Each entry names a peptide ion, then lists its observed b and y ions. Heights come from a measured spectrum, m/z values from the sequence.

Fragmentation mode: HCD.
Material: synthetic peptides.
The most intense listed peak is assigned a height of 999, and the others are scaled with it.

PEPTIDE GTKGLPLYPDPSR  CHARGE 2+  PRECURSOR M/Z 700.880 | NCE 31
159.076; 11 b2
175.119; 57 y1
287.171; 37 b3
344.193; 156 b4
359.204; 659 y3
457.277; 318 b5
472.745; 20 y8²⁺
474.231; 8 y4
529.287; 3 y9²⁺
554.330; 12 b6
571.283; 142 y5
621.846; 65 y11²⁺
667.414; 22 b7
734.347; 70 y6
830.477; 46 b8
847.431; 44 y7
944.484; 999 y8
1042.557; 54 b10
1057.568; 46 y9
1114.589; 163 y10
1226.642; 4 b12
1242.684; 9 y11

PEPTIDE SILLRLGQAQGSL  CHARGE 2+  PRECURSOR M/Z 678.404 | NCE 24
132.102; 331 y1
201.123; 999 b2
219.134; 543 y2
276.155; 686 y3
314.207; 783 b3
404.214; 591 y4
427.292; 184 b4
441.282; 75 b8²⁺
475.251; 593 y5
476.801; 134 b9²⁺
521.804; 77 y10²⁺
540.830; 565 b10²⁺
569.341; 821 b11²⁺
578.346; 634 y11²⁺
583.393; 848 b5
603.310; 216 y6
612.857; 758 b12²⁺
634.888; 16 y12²⁺
660.331; 195 y7
696.477; 515 b6
753.498; 420 b7
773.415; 327 y8
881.557; 867 b8
929.516; 405 y9
952.594; 737 b9
1042.600; 386 y10
1080.652; 877 b10
1137.674; 331 b11
1155.684; 428 y11
1224.706; 74 b12

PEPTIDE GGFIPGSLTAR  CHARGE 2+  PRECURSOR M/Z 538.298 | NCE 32
175.119; 32 y1
246.156; 5 y2
262.119; 320 b3
347.204; 91 y3
351.201; 192 y7²⁺
375.203; 19 b4
407.743; 13 y8²⁺
460.288; 11 y4
547.320; 26 y5
604.341; 76 y6
701.394; 999 y7
814.478; 19 y8
830.441; 2 b9

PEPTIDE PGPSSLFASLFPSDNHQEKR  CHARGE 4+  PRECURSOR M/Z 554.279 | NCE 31
155.081; 60 b2
175.119; 102 y1
303.214; 67 y2
339.166; 62 b4
370.848; 73 y9³⁺
406.212; 43 y6²⁺
419.871; 29 y10³⁺
426.198; 42 b5
463.726; 38 y7²⁺
507.242; 121 y8²⁺
539.282; 158 b6
555.768; 999 y9²⁺
560.315; 46 y4
629.302; 430 y10²⁺
685.844; 49 y11²⁺
686.351; 165 b7
697.374; 42 y5
729.360; 164 y12²⁺
757.388; 62 b8
764.879; 53 y13²⁺
811.417; 54 y6
844.420; 95 b9
957.504; 45 b10
1013.476; 58 y8
1110.529; 137 y9

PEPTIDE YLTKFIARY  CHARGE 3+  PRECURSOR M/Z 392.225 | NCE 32
182.081; 38 y1
277.155; 41 b2
338.182; 33 y2
399.237; 98 y6²⁺
409.219; 381 y3
449.761; 61 y7²⁺
497.298; 15 b8²⁺
506.297; 209 b4
506.303; 209 y8²⁺
522.303; 424 y4
653.366; 30 b5
669.372; 999 y5
797.467; 176 y6
898.515; 64 y7

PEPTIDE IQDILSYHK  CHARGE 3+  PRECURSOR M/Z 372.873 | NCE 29
147.113; 383 y1
242.150; 240 b2
267.637; 47 y4²⁺
284.172; 375 y2
324.179; 82 y5²⁺
357.177; 680 b3
380.721; 65 y6²⁺
438.235; 83 y7²⁺
447.235; 210 y3
470.261; 205 b4
534.267; 999 y4
647.351; 590 y5
760.435; 131 y6
875.462; 58 y7

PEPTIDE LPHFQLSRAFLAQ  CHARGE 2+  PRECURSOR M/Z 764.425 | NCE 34
147.076; 353 y1
211.144; 91 b2
218.114; 226 y2
331.198; 46 y3
348.203; 346 b3
478.266; 19 y4
490.277; 32 b8²⁺
495.271; 70 b4
517.293; 20 y9²⁺
525.796; 72 b9²⁺
590.827; 13 y10²⁺
599.330; 216 b10²⁺
623.330; 51 b5
655.872; 72 b11²⁺
659.357; 677 y11²⁺
691.391; 56 b12²⁺
705.404; 52 y6
707.883; 203 y12²⁺
736.414; 20 b6
792.436; 227 y7
823.446; 28 b7
905.520; 313 y8
979.547; 17 b8
1033.579; 744 y9
1050.584; 18 b9
1180.647; 999 y10
1197.653; 68 b10
1310.737; 38 b11
1317.706; 377 y11
1381.774; 43 b12
1414.759; 35 y12

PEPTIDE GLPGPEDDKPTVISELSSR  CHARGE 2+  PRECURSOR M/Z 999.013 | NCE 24
175.119; 15 y1
262.151; 6 y2
349.183; 7 y3
462.267; 14 y4
666.309; 9 b7
678.342; 22 y6
781.336; 27 b8
791.426; 15 y7
836.923; 48 y15²⁺
909.431; 23 b9
913.960; 999 y17²⁺
970.502; 11 y18²⁺
1088.595; 90 y10
1216.690; 44 y11
1319.684; 8 b13
1331.717; 37 y12
1446.743; 11 y13
1535.759; 8 b15
1672.839; 8 y15
1729.860; 8 y16

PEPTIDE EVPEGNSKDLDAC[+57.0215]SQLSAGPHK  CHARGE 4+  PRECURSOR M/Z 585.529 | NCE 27
147.113; 45 y1
191.116; 14 y3²⁺
229.118; 142 b2
255.145; 15 y5²⁺
298.661; 15 y6²⁺
355.203; 32 y7²⁺
381.224; 16 y3
421.206; 16 b8²⁺
438.246; 45 y4
462.749; 33 y9²⁺
478.720; 32 b9²⁺
509.283; 68 y5
578.282; 39 y11²⁺
596.315; 262 y6
628.967; 87 y18³⁺
635.796; 38 y12²⁺
671.981; 44 y19³⁺
692.338; 39 y13²⁺
704.332; 999 y20³⁺
709.399; 114 y7
749.851; 36 y14²⁺
924.490; 32 y9
942.947; 41 y18²⁺
956.432; 19 b9
1007.468; 18 y19²⁺

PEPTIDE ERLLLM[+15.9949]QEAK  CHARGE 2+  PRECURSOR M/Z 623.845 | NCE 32
147.113; 629 y1
218.150; 999 y2
286.151; 152 b2
347.193; 124 y3
386.723; 155 b6²⁺
399.235; 51 b3
424.731; 9 y7²⁺
450.752; 73 b7²⁺
475.251; 114 y4
512.319; 236 b4
515.273; 118 b8²⁺
559.324; 303 y9²⁺
622.286; 116 y5
625.403; 504 b5
735.371; 100 y6
772.439; 305 b6
848.455; 46 y7
900.497; 200 b7
961.539; 72 y8
1029.540; 413 b8
1100.577; 236 b9

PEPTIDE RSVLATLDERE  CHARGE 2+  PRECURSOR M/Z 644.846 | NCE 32
148.060; 33 y1
244.140; 14 b2
304.162; 220 y2
314.692; 4 b6²⁺
343.209; 14 b3
433.204; 999 y3
456.293; 30 b4
527.330; 40 b5
548.231; 15 y4
571.320; 121 b10²⁺
628.378; 40 b6
661.315; 12 y5
741.462; 45 b7
762.363; 17 y6
833.400; 32 y7
856.489; 694 b8
946.484; 28 y8
985.531; 54 b9
1045.552; 22 y9
1132.584; 56 y10

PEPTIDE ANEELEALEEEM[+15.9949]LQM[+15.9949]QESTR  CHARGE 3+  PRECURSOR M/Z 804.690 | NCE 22
175.119; 188 y1
186.087; 492 b2
276.167; 189 y2
315.130; 360 b3
363.199; 718 y3
384.171; 146 y6²⁺
444.173; 364 b4
492.241; 446 y4
504.743; 153 y8²⁺
557.257; 491 b5
578.260; 347 y9²⁺
620.300; 371 y5
642.782; 118 y10²⁺
686.299; 499 b6
707.303; 168 y11²⁺
757.336; 473 b7
767.335; 999 y6
771.824; 344 y12²⁺
828.366; 622 y13²⁺
863.885; 206 y14²⁺
870.420; 528 b8
895.394; 861 y7
928.406; 385 y15²⁺
984.948; 358 y16²⁺
999.463; 144 b9
1008.478; 422 y8
1284.556; 128 y10

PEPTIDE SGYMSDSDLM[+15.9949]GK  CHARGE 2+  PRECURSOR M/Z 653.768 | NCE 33
145.061; 67 b2
147.113; 71 y1
204.134; 136 y2
308.124; 999 b3
351.170; 234 y3
434.689; 4 y8²⁺
439.165; 26 b4
464.254; 149 y4
500.210; 42 y9²⁺
526.197; 17 b5
579.281; 60 y5
581.741; 10 y10²⁺
666.313; 212 y6
781.340; 211 y7
843.283; 6 b8
868.372; 769 y8
956.367; 5 b9
999.412; 347 y9
1162.475; 12 y10

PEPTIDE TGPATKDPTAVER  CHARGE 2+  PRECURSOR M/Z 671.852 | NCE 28
159.076; 1 b2
175.119; 12 y1
256.129; 14 b3
304.162; 4 y2
327.166; 16 b4
403.230; 3 y3
428.214; 14 b5
458.248; 1 y8²⁺
470.740; 1 b10²⁺
474.267; 1 y4
508.772; 6 y9²⁺
520.275; 1 b11²⁺
544.291; 1 y10²⁺
556.309; 9 b6
575.315; 1 y5
592.817; 110 y11²⁺
621.328; 33 y12²⁺
671.336; 81 b7
672.367; 999 y6
787.394; 55 y7
915.489; 41 y8
940.473; 2 b10
1016.537; 33 y9
1039.542; 3 b11
1087.574; 11 y10
1168.584; 6 b12